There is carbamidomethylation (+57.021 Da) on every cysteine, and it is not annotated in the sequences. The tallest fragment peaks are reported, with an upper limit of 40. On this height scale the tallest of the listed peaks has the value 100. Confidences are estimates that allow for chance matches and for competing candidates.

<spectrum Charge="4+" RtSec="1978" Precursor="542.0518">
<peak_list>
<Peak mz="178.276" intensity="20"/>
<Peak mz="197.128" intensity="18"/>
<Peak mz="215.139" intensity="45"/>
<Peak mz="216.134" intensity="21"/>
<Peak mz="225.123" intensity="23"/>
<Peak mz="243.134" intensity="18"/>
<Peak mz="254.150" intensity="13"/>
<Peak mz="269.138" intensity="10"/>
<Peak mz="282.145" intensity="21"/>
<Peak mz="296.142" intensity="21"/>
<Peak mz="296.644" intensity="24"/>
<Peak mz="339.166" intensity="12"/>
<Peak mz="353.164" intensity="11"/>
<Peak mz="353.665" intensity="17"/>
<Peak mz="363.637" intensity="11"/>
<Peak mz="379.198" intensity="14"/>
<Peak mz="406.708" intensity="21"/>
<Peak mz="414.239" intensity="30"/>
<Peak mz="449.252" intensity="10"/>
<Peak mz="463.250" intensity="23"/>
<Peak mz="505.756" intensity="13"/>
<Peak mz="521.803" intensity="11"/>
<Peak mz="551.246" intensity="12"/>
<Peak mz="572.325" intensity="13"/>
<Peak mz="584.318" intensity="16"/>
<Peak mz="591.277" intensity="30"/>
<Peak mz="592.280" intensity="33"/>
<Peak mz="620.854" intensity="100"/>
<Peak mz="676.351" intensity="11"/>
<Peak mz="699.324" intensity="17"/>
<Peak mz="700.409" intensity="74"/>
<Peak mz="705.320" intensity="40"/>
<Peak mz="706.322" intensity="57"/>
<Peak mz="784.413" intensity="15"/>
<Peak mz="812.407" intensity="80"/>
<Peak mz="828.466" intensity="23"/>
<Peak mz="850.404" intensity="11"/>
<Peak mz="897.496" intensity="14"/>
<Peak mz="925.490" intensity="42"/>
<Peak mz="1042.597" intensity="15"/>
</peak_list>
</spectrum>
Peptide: GQERPMLLPTTIQPQTARK (highly likely)
Mods: none | Monoisotopic mass: 2164.1787 Da | Precursor mass error: -0.3 ppm | Intensity explained: 54% | Protein: Isoform 3 of Zinc finger protein 839 (ZNF839, A8K0R7-5) | Neutral mass: 2164.178 Da | Order not fixed by the main ion series: G1-M6, T11-I12, P14-K19
Identified fragments: 197.128 is internal TI-H2O; 215.139 is internal TI; 406.708 is b7++; 414.239 is y11+++; 463.250 is b8++; 521.803 is y9++; 572.325 is y10++; 620.854 is y11++; 699.324 is b6; 700.409 is y6; 784.413 is a7; 812.407 is b7; 828.466 is y7; 897.496 is a8; 925.490 is b8; 1042.597 is y9

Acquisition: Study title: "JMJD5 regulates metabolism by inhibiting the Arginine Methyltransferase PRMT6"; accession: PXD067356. The study covers Homo sapiens and Mus musculus. Sample details: genotype: JMJD5 catalytically dead mutant. The digesting enzyme was trypsin. The mass spectrometer used was Orbitrap Fusion Lumos, with HCD as the fragmentation method.